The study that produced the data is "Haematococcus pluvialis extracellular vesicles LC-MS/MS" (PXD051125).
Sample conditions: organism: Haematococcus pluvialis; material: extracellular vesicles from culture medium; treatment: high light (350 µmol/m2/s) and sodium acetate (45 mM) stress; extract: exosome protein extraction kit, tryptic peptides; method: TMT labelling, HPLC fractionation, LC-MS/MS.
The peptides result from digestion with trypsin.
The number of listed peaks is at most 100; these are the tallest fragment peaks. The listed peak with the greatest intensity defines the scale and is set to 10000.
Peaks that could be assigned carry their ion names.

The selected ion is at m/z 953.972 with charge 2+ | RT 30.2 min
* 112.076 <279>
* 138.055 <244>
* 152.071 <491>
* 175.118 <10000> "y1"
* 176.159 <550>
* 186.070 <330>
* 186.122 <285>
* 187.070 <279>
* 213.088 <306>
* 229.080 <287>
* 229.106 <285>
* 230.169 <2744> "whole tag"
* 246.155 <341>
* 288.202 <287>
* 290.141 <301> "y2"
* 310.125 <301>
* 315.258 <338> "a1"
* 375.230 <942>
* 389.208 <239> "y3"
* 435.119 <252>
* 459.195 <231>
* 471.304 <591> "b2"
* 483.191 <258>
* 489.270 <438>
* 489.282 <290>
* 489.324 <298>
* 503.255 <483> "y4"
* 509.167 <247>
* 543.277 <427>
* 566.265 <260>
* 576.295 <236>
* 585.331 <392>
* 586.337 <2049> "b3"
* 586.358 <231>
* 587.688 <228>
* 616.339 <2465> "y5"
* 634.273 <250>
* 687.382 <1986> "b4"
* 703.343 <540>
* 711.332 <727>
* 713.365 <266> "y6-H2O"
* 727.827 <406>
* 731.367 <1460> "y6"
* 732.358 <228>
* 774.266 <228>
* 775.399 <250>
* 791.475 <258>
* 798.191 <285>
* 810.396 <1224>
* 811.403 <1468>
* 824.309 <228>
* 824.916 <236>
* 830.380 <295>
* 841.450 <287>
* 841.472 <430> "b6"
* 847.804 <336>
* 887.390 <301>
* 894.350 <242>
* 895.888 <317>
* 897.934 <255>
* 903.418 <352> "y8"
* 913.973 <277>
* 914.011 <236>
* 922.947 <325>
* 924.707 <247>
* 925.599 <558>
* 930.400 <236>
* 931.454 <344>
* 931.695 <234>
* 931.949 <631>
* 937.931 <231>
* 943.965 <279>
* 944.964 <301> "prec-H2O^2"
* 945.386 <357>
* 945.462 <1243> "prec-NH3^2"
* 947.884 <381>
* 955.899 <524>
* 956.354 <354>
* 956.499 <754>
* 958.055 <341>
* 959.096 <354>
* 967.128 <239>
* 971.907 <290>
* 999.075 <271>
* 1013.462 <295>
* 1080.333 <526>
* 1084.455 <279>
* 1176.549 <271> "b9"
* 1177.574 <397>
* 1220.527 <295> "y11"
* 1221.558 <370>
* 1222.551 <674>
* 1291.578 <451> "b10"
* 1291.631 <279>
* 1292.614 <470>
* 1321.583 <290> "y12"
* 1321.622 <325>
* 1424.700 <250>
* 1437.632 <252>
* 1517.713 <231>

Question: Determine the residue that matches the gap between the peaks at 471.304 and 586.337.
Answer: The residue mass of aspartate (D) is 115.027, which matches the gap of 115.033.

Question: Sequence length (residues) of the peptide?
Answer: 15 residues.

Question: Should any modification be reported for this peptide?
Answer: Yes. Modification(s): a TMT 6/10/11-plex tag on the N-terminus.

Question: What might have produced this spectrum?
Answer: (tmt)-IQDTPGYGDDLNVDR
P(correct): 99%

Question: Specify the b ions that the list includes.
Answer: b2, b3, b4, b6, b9 and b10.